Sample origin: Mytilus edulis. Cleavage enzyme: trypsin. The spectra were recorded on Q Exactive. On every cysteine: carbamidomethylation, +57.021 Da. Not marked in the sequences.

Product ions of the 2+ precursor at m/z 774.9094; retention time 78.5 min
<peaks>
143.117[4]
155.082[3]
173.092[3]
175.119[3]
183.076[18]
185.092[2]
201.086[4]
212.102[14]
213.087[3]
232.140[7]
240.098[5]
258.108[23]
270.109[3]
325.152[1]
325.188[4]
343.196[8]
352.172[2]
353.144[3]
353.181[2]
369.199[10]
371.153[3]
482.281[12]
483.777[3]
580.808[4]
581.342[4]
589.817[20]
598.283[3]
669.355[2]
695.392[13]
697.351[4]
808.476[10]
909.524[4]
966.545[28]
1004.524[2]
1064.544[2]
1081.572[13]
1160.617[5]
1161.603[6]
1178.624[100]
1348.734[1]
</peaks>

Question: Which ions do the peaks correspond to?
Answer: y1+ at 175.119 | y2+ at 232.140 | y3+ at 369.199 | y4+ at 482.281 | y6+ at 695.392 | y7+ at 808.476 | y8+ at 909.524 | y9+ at 966.545 | y9++ at 483.777 | y10+ at 1081.572 | y11+ at 1178.624 | y11++ at 589.817 | y13+ at 1348.734 | b2+ at 201.086 | b3+ at 258.108 | y3-NH3+ at 352.172 | y10-NH3+ at 1064.544 | y11-H2O+ at 1160.617 | y11-NH3+ at 1161.603 | y11-H2O++ at 580.808 | b2-H2O+ at 183.076 | b3-H2O+ at 240.098 | b4-H2O+ at 353.181 | a2+ at 173.092 | internal PD-CO at 185.092 | internal PD at 213.087 | internal PDG at 270.109 | internal PDGT at 371.153 | internal PDGTLN at 598.283

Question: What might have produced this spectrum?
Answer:
#1 EAGLPDGTLNVIHGR (very strong)

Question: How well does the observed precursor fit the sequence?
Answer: Using the theoretical m/z of 774.9101, one obtains an error of -0.9 ppm.